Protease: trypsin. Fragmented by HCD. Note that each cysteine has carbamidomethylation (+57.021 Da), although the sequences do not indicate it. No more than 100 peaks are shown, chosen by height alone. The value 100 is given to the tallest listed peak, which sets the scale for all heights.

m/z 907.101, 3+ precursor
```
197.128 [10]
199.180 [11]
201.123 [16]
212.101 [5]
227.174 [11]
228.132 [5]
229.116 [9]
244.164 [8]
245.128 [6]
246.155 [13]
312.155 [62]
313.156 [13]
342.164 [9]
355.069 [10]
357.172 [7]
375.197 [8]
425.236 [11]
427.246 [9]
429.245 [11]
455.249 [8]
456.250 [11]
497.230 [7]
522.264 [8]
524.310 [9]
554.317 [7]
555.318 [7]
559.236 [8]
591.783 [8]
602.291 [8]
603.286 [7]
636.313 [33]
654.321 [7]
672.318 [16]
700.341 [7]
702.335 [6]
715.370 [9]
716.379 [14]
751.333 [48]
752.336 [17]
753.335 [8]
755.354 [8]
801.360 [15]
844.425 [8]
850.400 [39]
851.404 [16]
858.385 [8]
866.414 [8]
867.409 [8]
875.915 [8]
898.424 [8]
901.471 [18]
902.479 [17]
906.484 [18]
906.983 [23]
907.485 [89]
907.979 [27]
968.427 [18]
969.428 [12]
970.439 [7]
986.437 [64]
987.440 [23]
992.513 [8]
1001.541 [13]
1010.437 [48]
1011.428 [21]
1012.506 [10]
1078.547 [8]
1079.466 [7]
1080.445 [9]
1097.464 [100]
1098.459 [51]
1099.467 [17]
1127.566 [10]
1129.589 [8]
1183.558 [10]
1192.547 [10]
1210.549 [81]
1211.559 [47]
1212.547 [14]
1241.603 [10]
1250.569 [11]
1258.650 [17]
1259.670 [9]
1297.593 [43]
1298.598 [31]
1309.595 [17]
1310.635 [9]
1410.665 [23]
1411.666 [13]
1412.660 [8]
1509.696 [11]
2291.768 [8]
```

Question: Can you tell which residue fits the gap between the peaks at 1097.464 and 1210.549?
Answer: The interval measures 113.085 and matches leucine or isoleucine (L/I), residue mass 113.084.

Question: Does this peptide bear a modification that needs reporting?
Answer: Yes, the peptide has deamidation on N3.

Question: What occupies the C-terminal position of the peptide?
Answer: Arginine (R).

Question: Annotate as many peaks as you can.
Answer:
y2 246.155
y3 375.197
y4 522.264
y5 636.313
y6 751.333
y7 850.400
y8 1010.437
y9 1097.464
y10 1210.549
b2 201.123
b7 672.318
b8 801.360
b9 858.385
b10 986.437
b13 1297.593
b14 1410.665
y9-H2O 1079.466
y9-NH3 1080.445
y10-H2O 1192.547
b10-H2O 968.427
internal PV 197.128
internal GGL 228.132
internal DL 229.116
internal PVD 312.155
internal PVDL 425.236
internal PVDLV 524.310
internal PVD iso1 313.156
y6 iso1 752.336
y6 iso2 753.335
y7 iso1 851.404
b10-H2O iso1 969.428
b10-H2O iso2 970.439
b10 iso1 987.440
y9 iso1 1098.459
y9 iso2 1099.467
y10 iso1 1211.559
b13 iso1 1298.598
b14 iso1 1411.666
b14 iso2 1412.660

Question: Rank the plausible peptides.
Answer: ISN(+0.98)GGLEEGQPVDLVLSCVDNFEAR (90%)

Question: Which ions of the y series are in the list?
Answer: y2, y3, y4, y5, y6, y7, y8, y9 and y10.